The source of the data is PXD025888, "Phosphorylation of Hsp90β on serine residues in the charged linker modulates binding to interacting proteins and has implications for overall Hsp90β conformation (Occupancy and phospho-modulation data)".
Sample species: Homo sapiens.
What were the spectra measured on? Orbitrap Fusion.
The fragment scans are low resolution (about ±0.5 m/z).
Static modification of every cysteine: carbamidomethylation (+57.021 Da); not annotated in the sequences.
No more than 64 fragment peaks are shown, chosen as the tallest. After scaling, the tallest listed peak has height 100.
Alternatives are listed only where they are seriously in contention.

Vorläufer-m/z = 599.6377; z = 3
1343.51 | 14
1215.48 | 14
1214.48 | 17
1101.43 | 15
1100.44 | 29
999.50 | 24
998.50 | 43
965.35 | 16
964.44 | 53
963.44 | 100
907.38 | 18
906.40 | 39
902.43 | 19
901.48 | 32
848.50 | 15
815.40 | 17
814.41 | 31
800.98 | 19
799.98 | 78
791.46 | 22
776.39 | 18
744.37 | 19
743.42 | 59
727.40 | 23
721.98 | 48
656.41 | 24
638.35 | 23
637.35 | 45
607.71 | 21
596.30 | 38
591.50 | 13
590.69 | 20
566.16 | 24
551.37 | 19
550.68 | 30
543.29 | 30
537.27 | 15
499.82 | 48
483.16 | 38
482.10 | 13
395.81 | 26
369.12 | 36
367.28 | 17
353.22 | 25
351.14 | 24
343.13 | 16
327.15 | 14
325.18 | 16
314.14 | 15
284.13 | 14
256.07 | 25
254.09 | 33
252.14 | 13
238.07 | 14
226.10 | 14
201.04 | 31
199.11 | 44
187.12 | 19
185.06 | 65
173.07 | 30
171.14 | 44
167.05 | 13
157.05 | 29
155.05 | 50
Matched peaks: 167.05 y(1)-H2O, 171.14 a(2), 185.06 y(1), 199.11 b(2), 238.07 b(3)-H2O, 254.09 y(2)-H2O, 256.07 b(3), 327.15 a(4), 351.14 y(3)-H2O, 369.12 y(3), 482.10 y(8)^2, 483.16 y(4), 550.68 y(9)^2, 596.30 y(5), 607.71 y(10)^2, 721.98 y(12)^2, 743.42 y(6), 744.37 y(6)+i, 799.98 y(14)^2, 848.50 y(15)^2, 906.40 y(7), 907.38 y(7)+i, 963.44 y(8), 964.44 y(8)+i, 1100.44 y(9), 1101.43 y(9)+i, 1214.48 y(10), 1215.48 y(10)+i, 1343.51 y(11)
Peptide: TPGVVENHGYFLNPSR[Label:13C(6)15N(4)] (confidence 99%)
Mods: a heavy SILAC label on R16
Formula: C74[13C]6H119N19[15N]4O24
Calculated monoisotopic mass: 1795.8881 Da
Error: +1.8 ppm
Protein match: Ubiquitin conjugation factor E4 A (UBE4A, Q14139)
Location: 342-357
Residues the ladder does not order: P14-S15